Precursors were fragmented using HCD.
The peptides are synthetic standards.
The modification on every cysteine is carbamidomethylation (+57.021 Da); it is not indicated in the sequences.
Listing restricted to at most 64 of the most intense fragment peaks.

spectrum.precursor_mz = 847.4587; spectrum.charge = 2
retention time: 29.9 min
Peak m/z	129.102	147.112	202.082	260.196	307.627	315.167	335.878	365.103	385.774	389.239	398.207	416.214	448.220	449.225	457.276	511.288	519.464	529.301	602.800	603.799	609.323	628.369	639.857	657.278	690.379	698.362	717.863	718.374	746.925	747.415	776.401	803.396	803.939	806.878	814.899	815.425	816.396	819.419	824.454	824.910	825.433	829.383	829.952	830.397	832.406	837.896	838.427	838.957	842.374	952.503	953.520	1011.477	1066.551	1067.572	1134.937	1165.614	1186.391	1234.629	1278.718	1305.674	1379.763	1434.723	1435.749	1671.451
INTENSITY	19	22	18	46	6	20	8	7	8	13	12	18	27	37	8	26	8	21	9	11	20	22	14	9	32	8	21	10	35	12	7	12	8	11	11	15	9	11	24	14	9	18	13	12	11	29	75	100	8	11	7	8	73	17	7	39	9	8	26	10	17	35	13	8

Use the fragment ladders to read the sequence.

A neutral mass of 1692.903 Da follows from the precursor at m/z 847.4587 with charge 2+.

In the y series, reading runs from the C-terminus and begins at water plus a proton (19.018):
y1 147.112: +128.094 = K
y2 260.196: +113.084 = L/I
y3 389.239: +129.043 = E
y5 609.323: +220.084 = a gap, perhaps G + Y
y7 824.454: +215.131 = a gap, perhaps K + S
y8 952.503: +128.049 = Q
y9 1066.551: +114.048 = N
y10 1165.614: +99.063 = V
y11 1278.718: +113.104 = L/I
y12 1379.763: +101.045 = T
MH+ minus the last y ion: 314.15 = a gap, perhaps Q + W

b series, N-terminal end first, starting from the mass of a proton (1.007):
b2 202.082: +201.075 = a gap, perhaps N + S
b3 315.167: +113.085 = L/I
b4 416.214: +101.047 = T
b5 529.301: +113.087 = L/I
b6 628.369: +99.068 = V
b(n) 1305.674: +677.305 = residues not identified by this step
b(n) 1434.723: +129.049 = E
Spacing between the final b ion and MH+ minus water: 241.18 = a gap, perhaps K + L/I

Sequence with mass gaps: <gap 201.075>LTLVNQ<gap 215.131><gap 220.084>ELK. L stands for leucine or isoleucine, which have the same mass.

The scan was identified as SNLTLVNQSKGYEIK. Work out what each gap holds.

201.075 Da is SN, whose residues add up to 201.075.
215.131 Da is SK, whose residues add up to 215.127.
220.084 Da is GY, whose residues add up to 220.085.
The whole peptide comes to 1692.905 Da, against 1692.903 measured.

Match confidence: 99%
Peak assignments:
838.957 → p-NH3 2+
1066.551 → y9
260.196 → y2
1165.614 → y10
746.925 → y13 2+
1434.723 → b13
690.379 → y12 2+
511.288 → b5-H2O
1278.718 → y11
824.454 → y7
147.112 → y1
628.369 → b6
529.301 → b5
717.863 → b13 2+
609.323 → y5
315.167 → b3
129.102 → y1-H2O
202.082 → b2
416.214 → b4
1379.763 → y12
1067.572 → b10-H2O
639.857 → y11 2+
389.239 → y3
398.207 → b4-H2O
952.503 → y8
1305.674 → b12
803.939 → y14 2+